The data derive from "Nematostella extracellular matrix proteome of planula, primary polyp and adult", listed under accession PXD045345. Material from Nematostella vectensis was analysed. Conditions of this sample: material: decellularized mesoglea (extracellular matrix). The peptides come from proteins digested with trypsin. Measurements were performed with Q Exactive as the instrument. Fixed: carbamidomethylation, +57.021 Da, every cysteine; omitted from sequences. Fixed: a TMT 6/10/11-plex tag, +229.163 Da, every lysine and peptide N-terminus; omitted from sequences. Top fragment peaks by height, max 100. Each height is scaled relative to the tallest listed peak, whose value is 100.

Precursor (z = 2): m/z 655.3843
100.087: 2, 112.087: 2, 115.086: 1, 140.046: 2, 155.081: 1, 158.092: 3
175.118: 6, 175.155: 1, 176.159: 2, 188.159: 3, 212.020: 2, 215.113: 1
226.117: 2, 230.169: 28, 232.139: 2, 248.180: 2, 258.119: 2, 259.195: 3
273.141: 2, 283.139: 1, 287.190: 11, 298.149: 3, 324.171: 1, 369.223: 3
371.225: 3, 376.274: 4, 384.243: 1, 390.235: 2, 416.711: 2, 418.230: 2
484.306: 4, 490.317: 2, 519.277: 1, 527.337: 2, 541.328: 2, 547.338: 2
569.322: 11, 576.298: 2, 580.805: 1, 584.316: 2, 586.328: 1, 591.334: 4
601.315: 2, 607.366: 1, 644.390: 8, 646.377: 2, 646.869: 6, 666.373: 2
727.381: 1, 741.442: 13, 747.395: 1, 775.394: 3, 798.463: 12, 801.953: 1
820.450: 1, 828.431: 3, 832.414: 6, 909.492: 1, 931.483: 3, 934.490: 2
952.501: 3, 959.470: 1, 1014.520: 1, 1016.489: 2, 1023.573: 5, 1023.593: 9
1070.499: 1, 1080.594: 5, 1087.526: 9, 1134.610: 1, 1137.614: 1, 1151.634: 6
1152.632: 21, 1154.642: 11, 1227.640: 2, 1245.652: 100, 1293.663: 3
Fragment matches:
376.274 y1 +K
490.317 y2 +N
547.338 y3 +G
644.390 y4 +P
741.442 y5 +P
371.225 y5 2+
798.463 y6 +G
1023.573 y8 +PQ
287.190 b1 +G
384.243 b2 +P
569.322 b4 +QG
666.373 b5 +P
820.450 b7 +PG
934.490 b8 +N
909.492 y7-NH3
259.195 a1
484.306 a3
541.328 a4
646.377 prec-H2O 2+
646.869 prec-NH3 2+
283.139 internal PQG
230.169 tag ion
Sequences that fit:
- GPQGPPGNK	firm, 99%
Modified residues: only the fixed ones
Molecular formula: C52[13C]8H98N14[15N]2O16
Calculated monoisotopic mass: 1308.7556 Da
Share of listed intensity explained: 33%
Protein: Uncharacterized protein (NEMVEDRAFT_v1g243898, A7SA48)
Organism: Nematostella vectensis
Observed mass: 1308.754 Da
Order taken from the database: none